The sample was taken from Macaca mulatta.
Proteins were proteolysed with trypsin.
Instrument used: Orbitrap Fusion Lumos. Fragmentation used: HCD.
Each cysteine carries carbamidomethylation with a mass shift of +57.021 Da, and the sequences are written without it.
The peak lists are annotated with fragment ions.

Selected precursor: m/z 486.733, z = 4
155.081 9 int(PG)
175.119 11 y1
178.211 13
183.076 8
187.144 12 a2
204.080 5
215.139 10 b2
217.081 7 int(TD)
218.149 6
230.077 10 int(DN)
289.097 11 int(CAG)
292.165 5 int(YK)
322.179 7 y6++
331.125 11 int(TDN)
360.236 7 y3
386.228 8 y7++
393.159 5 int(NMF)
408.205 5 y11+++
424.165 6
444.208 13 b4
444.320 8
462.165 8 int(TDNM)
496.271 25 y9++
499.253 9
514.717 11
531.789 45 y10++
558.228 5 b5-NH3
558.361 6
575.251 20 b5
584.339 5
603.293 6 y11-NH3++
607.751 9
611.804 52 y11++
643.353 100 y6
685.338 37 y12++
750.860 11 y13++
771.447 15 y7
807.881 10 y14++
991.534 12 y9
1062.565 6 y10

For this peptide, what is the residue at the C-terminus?
R (arginine).

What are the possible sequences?
1) ITDNMFCAGYKPGEGKR: 99%